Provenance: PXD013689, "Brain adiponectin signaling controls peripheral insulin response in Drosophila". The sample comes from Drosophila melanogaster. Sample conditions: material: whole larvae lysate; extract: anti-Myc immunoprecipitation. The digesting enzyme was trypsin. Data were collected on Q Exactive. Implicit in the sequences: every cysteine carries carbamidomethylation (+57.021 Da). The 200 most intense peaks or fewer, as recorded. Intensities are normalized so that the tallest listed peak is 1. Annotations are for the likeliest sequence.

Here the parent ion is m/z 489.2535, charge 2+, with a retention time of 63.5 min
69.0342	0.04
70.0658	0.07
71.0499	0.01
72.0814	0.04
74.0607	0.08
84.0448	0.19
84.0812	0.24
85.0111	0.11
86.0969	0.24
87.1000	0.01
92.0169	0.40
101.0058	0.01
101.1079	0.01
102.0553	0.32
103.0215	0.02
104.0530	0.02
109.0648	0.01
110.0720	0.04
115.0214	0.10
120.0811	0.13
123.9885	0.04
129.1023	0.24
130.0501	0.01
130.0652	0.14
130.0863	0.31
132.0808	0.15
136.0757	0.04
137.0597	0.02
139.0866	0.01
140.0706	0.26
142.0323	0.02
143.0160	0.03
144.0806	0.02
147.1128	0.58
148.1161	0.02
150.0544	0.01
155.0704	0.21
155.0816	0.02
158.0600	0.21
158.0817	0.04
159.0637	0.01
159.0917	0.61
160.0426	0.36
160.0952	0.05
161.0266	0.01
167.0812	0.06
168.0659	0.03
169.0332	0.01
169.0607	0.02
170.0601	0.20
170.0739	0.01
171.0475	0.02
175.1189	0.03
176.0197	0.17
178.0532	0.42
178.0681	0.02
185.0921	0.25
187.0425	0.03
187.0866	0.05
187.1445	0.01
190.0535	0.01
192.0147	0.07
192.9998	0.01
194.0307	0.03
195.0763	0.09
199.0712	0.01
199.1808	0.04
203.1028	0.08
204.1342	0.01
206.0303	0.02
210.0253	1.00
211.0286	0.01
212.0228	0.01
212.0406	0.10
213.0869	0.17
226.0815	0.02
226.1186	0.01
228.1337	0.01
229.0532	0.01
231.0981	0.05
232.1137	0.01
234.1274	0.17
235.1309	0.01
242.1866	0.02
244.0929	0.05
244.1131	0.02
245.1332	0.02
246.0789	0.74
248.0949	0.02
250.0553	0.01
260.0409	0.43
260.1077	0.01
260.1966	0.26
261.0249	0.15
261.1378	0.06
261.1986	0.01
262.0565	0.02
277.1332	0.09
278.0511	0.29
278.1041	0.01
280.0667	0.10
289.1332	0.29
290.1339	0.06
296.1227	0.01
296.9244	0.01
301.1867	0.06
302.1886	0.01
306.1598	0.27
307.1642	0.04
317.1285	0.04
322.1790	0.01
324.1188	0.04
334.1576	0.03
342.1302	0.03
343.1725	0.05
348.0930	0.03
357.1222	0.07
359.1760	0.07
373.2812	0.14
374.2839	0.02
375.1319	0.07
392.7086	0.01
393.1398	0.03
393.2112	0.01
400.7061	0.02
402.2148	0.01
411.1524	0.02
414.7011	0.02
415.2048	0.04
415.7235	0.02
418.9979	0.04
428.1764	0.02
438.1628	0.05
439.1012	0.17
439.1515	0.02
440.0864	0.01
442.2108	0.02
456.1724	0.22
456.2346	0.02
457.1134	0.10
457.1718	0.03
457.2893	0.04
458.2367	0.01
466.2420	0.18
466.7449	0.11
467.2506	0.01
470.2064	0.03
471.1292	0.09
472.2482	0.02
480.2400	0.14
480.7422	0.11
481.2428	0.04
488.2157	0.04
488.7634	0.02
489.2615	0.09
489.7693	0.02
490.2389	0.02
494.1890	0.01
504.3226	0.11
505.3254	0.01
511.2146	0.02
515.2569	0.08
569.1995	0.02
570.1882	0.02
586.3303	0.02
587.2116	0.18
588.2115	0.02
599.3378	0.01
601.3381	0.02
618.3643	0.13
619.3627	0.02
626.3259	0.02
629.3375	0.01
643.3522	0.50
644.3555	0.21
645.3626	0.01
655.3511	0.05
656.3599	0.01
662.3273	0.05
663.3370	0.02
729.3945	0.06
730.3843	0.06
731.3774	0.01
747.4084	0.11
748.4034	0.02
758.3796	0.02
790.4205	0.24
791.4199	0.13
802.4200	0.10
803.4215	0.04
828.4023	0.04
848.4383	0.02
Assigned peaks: y1 (147.1128) | y2 (260.1966) | y3 (373.2812) | y4 (504.3226) | y5 (618.3643) | y6 (747.4084) | b2 (231.0981) | y1-H2O (129.1023) | y1-NH3 (130.0863) | y2-H2O (242.1866) | y5-NH3 (601.3381) | y6-H2O (729.3945) | y6-NH3 (730.3843) | y7-H2O^2+ (415.7235) | b2-H2O (213.0869) | b3-H2O (342.1302) | b4-H2O (456.1724) | b5-H2O (587.2116) | a1 (102.0553) | a2 (203.1028) | int. ENM-H2O (357.1222) | int. NML (359.1760) | int. ENM (375.1319) | int. ENML (488.2157) | imm. T (74.0607) | imm. E-H2O (84.0448) | imm. K-NH3 (84.0812) | imm. L/I (86.0969) | imm. K (101.1079) | imm. M (104.0530) | imm. L/I M+1 (87.1000) | y1 M+1 (148.1161) | y2 M+1 (261.1986) | y3 M+1 (374.2839) | b4-H2O M+1 (457.1718) | y4 M+1 (505.3254) | b5-H2O M+1 (588.2115) | y5 M+1 (619.3627)
Proposed peptide: ETENMLIK
Confidence in the match: 0.99
Chemical formula: C41H72N10O15S; Theoretical neutral mass: 976.4899 Da; Error: +2.6 ppm; Share of listed intensity explained: 26%; Cleavages seen: 6 of 7; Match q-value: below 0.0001; Source protein: Charged multivesicular body protein 4 (shrb, Q8T0Q4); Location: 27-34; Organism: Drosophila melanogaster; Neutral mass: 976.492 Da